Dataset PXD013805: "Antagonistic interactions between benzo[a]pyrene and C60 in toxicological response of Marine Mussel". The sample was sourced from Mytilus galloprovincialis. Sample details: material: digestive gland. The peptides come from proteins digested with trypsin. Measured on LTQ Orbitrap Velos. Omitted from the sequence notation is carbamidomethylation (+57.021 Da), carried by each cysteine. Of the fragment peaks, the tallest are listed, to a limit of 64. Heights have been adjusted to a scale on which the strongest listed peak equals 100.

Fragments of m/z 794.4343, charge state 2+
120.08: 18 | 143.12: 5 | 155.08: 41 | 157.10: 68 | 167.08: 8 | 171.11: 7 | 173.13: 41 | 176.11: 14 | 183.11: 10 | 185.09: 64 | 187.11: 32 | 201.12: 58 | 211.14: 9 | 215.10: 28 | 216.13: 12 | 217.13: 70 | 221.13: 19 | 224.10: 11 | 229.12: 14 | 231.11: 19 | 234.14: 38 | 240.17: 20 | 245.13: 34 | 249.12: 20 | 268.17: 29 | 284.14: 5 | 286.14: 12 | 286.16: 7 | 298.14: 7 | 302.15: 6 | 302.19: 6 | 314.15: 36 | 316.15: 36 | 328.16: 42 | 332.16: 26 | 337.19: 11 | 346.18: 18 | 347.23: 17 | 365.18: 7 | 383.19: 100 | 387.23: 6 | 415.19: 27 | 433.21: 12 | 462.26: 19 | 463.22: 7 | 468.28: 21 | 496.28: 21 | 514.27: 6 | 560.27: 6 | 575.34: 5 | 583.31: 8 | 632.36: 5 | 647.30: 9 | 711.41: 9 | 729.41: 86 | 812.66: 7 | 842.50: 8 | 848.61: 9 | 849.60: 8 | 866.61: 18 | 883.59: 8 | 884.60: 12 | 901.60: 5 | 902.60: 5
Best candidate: SPFTVDVIPGIDLSK, probability 0.99
Theoretical neutral mass: 1586.8556 Da; Precursor error: -1.0 ppm; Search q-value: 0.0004; Protein: Calponin-homology (CH) domain-containing protein (MGAL_10B092334B, A0A8B6CEG0); Residues: 993-1007; Species: Mytilus galloprovincialis; Residues the ladder does not order: S1-P2, V5-D6, S14-K15
Peak labels:
m/z 120.08: imm F
m/z 157.10: a(2)
m/z 167.08: b(2)-H2O
m/z 185.09: b(2)
m/z 216.13: y(2)-H2O
m/z 234.14: y(2)
m/z 268.17: internal-IPG
m/z 298.14: internal-TVD-H2O
m/z 314.15: b(3)-H2O
m/z 316.15: internal-TVD
m/z 328.16: internal-PFT-H2O
m/z 332.16: b(3)
m/z 346.18: internal-PFT
m/z 347.23: y(3)
m/z 383.19: internal-PGID
m/z 415.19: b(4)-H2O
m/z 433.21: b(4)
m/z 462.26: y(4)
m/z 463.22: internal-FTVD
m/z 496.28: internal-PGIDL
m/z 514.27: b(5)-H2O
m/z 560.27: internal-PFTVD
m/z 575.34: y(5)
m/z 583.31: internal-PGIDLS
m/z 632.36: y(6)
m/z 647.30: b(6)
m/z 711.41: y(7)-H2O
m/z 729.41: y(7)
m/z 842.50: y(8)